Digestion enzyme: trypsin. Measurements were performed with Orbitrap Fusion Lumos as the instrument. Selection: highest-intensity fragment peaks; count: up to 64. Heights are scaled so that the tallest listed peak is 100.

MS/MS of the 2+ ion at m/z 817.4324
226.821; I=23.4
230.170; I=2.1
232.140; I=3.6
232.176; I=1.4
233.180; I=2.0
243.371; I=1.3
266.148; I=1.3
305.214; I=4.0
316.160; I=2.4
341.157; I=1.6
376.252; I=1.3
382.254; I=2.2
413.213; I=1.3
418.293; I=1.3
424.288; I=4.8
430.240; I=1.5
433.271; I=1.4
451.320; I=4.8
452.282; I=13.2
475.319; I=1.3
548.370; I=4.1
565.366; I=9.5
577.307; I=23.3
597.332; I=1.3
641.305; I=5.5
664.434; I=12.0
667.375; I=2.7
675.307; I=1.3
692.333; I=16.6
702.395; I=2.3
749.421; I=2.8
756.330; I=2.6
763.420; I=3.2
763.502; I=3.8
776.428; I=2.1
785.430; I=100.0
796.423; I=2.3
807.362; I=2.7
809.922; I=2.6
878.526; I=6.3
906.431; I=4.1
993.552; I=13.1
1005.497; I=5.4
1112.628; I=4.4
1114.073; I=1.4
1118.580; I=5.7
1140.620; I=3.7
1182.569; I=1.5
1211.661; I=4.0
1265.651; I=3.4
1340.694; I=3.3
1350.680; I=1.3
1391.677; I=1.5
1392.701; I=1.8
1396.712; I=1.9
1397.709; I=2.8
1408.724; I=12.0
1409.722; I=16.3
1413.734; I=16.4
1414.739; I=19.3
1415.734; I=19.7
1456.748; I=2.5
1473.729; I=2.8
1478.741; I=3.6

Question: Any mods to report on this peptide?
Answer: Yes, it has a TMTpro tag on the N-terminus and oxidation on M10.

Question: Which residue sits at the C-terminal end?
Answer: Arginine, i.e. R.

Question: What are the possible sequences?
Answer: [TMTpro]-FLVVDDFATM[Oxidation]R
Certainty: secure

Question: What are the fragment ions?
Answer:
y5: 641.305
y6 +D: 756.330
y10: 1182.569
b1 +[TMTpro]-F: 452.282
b2 +L: 565.366
b3 +V: 664.434
b4 +V: 763.502
b5 +D: 878.526
b6 +D: 993.552
b7 +F: 1140.620
b8 +A: 1211.661
y4-CH4SO: 430.240
y5-CH4SO: 577.307
y6-CH4SO: 692.333
y7-CH4SO: 807.362
y8-CH4SO: 906.431
y9-CH4SO: 1005.497
y10-CH4SO: 1118.580
a1: 424.288
a7: 1112.628
prec-CH4SO^2: 785.430
intact tag: 305.214

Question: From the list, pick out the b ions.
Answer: b1, b2, b3, b4, b5, b6, b7 and b8.

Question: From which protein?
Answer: Chemotaxis protein CheY (cheY, Q6MM23), residues 21 to 31.

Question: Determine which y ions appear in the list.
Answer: y5, y6 and y10.

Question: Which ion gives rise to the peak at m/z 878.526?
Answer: m/z 878.526 = b5; the first 5 residues (FLVVD), charge 1+.